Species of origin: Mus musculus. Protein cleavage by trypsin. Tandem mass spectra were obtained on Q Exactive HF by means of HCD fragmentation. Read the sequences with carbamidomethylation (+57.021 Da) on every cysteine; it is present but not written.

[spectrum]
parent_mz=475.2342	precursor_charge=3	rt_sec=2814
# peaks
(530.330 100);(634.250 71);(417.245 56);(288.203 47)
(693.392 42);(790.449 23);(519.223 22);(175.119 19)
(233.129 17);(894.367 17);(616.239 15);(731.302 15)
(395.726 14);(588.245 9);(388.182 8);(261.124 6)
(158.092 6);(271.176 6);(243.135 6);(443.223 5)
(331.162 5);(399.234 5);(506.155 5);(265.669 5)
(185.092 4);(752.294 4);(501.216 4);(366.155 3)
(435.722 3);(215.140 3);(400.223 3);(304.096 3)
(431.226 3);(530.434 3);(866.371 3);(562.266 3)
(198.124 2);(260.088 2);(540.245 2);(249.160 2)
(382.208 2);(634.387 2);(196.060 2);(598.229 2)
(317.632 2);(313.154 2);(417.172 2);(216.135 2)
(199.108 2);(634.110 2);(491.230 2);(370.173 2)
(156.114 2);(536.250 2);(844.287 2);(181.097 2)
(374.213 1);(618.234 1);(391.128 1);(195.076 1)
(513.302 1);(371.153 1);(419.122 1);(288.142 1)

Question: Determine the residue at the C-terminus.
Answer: R, that is, arginine.

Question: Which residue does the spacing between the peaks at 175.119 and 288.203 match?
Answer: For a gap of 113.084, the match is leucine or isoleucine (L/I), with residue mass 113.084.

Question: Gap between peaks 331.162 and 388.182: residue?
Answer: Observed 57.020, residue mass 57.021, matched to glycine (G).

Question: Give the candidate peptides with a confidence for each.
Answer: KSDGMDPYIELR (near certain, 99%)

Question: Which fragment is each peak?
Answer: 158.092 -> y1-NH3 | 175.119 -> y1 | 198.124 -> b2-H2O | 199.108 -> b2-NH3 | 215.140 -> int(IE-CO) | 216.135 -> b2 | 233.129 -> int(PY-CO) | 243.135 -> int(IE) | 260.088 -> int(SDG) | 261.124 -> int(PY) | 265.669 -> y4++ | 271.176 -> y2-NH3 | 288.203 -> y2 | 304.096 -> int(DGM) | 313.154 -> b3-H2O | 317.632 -> b6++ | 331.162 -> b3 | 366.155 -> b7++ | 370.173 -> b4-H2O | 371.153 -> b4-NH3 | 388.182 -> b4 | 391.128 -> int(SDGM) | 395.726 -> y6++ | 399.234 -> y3-H2O | 400.223 -> y3-NH3 | 417.245 -> y3 | 419.122 -> int(DGMD) | 491.230 -> a5 | 501.216 -> b5-H2O | 513.302 -> y4-NH3 | 519.223 -> b5 | 530.330 -> y4 | 616.239 -> b6-H2O | 634.250 -> b6 | 693.392 -> y5 | 731.302 -> b7 | 790.449 -> y6 | 866.371 -> a8 | 894.367 -> b8

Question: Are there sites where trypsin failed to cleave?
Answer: Missed sites: 1, after K1.

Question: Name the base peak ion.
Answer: m/z: 530.330 | Ion: y4 | Description: the last 4 residues (IELR), charge 1+